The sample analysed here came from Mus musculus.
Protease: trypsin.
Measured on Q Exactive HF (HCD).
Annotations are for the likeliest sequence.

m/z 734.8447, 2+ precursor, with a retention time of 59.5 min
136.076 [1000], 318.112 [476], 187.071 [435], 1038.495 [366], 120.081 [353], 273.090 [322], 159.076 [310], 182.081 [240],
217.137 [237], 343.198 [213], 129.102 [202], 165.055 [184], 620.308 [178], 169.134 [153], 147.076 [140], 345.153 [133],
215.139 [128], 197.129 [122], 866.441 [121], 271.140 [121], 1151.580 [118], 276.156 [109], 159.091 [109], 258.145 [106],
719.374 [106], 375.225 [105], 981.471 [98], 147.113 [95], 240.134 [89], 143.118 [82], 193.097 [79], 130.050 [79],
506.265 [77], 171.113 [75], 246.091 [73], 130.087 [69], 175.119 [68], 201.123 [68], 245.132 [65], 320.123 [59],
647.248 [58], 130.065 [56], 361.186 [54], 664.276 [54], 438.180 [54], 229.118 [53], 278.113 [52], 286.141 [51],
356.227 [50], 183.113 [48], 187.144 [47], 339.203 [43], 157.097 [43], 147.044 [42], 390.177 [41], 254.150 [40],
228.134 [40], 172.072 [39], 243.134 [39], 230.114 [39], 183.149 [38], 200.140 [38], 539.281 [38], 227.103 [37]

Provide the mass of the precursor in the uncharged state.
Neutral mass = 2 × (m/z − 1.00728) = 1467.675 Da.

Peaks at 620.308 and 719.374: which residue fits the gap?
The residue matching the gap of 99.066 is valine (V), residue mass 99.068.

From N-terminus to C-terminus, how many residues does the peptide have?
Peptide length = 13 residues.

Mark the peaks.
318.112 b3
187.071 b2
1038.495 y9
120.081 Imm-F
159.076 a2
129.102 y1-H2O
620.308 y5
866.441 y7
1151.580 y10
276.156 y2
258.145 y2-H2O
719.374 y6
375.225 y3
981.471 y8
147.113 y1
506.265 y4
130.087 y1-NH3
320.123 int(GDF)
361.186 int(FVN)
286.141 int(LGD)

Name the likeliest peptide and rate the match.
DAMLGDFVNMVEK [99%]

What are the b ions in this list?
b2 and b3.

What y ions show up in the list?
y1, y2, y3, y4, y5, y6, y7, y8, y9 and y10.